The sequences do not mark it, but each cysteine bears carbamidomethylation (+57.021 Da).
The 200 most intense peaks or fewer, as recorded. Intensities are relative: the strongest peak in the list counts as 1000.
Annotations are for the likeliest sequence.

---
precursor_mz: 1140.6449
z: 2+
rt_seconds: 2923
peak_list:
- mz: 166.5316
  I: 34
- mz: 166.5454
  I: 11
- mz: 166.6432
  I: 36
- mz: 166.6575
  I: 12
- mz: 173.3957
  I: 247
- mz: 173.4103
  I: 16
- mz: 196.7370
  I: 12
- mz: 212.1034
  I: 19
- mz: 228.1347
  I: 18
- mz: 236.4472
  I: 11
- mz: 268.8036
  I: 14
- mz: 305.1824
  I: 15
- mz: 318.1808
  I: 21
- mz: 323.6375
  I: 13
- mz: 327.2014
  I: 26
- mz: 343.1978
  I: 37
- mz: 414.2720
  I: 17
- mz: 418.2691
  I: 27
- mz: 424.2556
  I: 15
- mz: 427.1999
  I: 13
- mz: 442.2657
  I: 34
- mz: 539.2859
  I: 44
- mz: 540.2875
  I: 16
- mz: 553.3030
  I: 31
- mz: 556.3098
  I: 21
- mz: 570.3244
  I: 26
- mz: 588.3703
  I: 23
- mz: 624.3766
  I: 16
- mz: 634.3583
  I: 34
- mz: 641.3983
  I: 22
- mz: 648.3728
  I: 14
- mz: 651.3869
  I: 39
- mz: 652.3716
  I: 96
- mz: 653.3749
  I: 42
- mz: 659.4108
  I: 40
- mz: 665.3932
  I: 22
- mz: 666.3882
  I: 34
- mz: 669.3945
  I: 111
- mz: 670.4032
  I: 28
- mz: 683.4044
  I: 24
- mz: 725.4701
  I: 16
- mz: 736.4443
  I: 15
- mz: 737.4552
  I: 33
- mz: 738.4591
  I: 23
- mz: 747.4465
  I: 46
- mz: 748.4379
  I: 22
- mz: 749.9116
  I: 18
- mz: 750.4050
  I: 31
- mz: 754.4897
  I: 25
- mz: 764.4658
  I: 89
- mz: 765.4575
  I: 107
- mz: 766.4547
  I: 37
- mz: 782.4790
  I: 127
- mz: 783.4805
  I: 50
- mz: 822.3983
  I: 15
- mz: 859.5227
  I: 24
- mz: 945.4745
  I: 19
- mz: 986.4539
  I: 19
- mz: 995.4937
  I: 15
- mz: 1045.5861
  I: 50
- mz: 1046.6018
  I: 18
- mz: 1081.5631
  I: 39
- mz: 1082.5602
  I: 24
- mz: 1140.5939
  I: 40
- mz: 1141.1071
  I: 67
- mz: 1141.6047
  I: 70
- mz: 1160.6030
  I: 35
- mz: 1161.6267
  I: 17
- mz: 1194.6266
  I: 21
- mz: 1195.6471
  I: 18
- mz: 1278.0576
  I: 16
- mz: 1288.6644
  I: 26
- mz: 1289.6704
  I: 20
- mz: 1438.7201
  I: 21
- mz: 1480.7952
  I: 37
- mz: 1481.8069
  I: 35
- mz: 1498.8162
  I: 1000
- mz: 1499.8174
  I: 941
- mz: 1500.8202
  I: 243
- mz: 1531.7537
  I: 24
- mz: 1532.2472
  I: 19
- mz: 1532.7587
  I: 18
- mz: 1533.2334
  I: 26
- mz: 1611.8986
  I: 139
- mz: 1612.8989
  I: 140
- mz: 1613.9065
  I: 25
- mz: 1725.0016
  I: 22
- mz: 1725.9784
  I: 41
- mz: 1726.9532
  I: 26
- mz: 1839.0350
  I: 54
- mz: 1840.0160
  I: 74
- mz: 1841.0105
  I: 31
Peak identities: [(305.1824, "y3 +GTK"), (418.2691, "y4 +L"), (588.3703, "y6 +AV"), (659.4108, "y7 +A"), (859.5227, "y9 +SI"), (1045.5861, "y11 +GE"), (1160.6030, "y12 +D"), (1288.6644, "y13 +Q"), (1498.8162, "y15 +PL"), (749.9116, "y15(2+)"), (1611.8986, "y16 +I"), (1725.0016, "y17 +L"), (1839.0350, "y18 +N"), (343.1978, "b4"), (442.2657, "b5 +V"), (556.3098, "b6 +N"), (669.3945, "b7 +L"), (782.4790, "b8 +I"), (641.3983, "y7-H2O"), (754.4897, "y8-H2O"), (1480.7952, "y15-H2O"), (212.1034, "b3-H2O"), (424.2556, "b5-H2O"), (539.2859, "b6-NH3"), (651.3869, "b7-H2O"), (652.3716, "b7-NH3"), (764.4658, "b8-H2O"), (765.4575, "b8-NH3"), (414.2720, "a5"), (228.1347, "int. NL"), (327.2014, "int. LVN"), (540.2875, "b6-NH3 13C"), (653.3749, "b7-NH3 13C"), (670.4032, "b7 13C"), (766.4547, "b8-NH3 13C"), (783.4805, "b8 13C"), (1289.6704, "y13 13C"), (1481.8069, "y15-H2O 13C"), (1499.8174, "y15 13C"), (1500.8202, "y15 13C2"), (1612.8989, "y16 13C"), (1613.9065, "y16 13C2")]
Shortlist: {"GTALVNLIPLQDGESIAAVLGTK": 0.99}
Modified residues: none
Formula: C101H174N26O33
Theoretical neutral mass: 2279.2737 Da
Precursor error: +0.7 ppm
Bond coverage: 13 of 22
Protein: DNA topoisomerase (ATP-hydrolyzing) (gyrA, A0A0D8FTI6)
Residues: 587-609
Measured neutral mass: 2279.275 Da
Order not fixed by the main ion series: G1-L4, P9-L10, G13-E14, S15-I16, A18-V19, G21-K23

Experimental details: Origin (species): Ferrimicrobium acidiphilum DSM 19497. Experimental condition: run type: fraction series; strain: DSM 19497; material: cells; fraction: basic reverse phase fraction 04. Digestion was done with trypsin. These are HCD spectra acquired on Orbitrap Fusion.